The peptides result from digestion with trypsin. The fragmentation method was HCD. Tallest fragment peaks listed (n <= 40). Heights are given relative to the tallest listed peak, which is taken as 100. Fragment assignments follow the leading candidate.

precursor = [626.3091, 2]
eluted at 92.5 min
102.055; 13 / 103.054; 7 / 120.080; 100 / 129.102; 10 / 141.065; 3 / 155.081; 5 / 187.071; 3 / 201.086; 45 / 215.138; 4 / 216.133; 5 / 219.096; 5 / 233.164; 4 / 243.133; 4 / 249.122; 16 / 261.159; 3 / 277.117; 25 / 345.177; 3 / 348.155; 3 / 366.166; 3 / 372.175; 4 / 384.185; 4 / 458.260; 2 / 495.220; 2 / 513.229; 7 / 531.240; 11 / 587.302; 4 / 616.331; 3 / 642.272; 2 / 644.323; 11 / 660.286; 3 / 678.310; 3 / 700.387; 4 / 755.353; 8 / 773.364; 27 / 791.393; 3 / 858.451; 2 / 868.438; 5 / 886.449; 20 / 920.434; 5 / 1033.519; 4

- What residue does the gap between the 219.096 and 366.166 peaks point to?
  The residue matching the gap of 147.070 is phenylalanine (F), residue mass 147.068.

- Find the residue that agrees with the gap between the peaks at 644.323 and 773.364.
  The two peaks differ by 129.041; this matches glutamate (E), residue mass 129.043.

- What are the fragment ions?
  y2 +EA = 219.096, y3 +F = 366.166, b2 +AD = 187.071, b5 +SKE = 531.240, b6 +I = 644.323, b7 +E = 773.364, b8 +I = 886.449, b9 +F = 1033.519, y2-H2O = 201.086, y3-H2O = 348.155, b4-H2O = 384.185, b5-H2O = 513.229, b7-H2O = 755.353, b8-H2O = 868.438, a6 = 616.331, a8 = 858.451, EI-CO internal = 215.138, SK internal = 216.133, IF-CO internal = 233.164, EI internal = 243.133, FE-CO internal = 249.122, IF internal = 261.159, FE internal = 277.117, SKE internal = 345.177, EIE internal = 372.175, SKEI internal = 458.260, imm. E = 102.055, imm. F = 120.080

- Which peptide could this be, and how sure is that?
  ADSKEIEIFEA (confident, 99%)

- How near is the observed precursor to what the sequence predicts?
  Computed m/z 626.3088, giving +0.5 ppm error.

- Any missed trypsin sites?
  1 (after K4).

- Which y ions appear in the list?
  y2 and y3.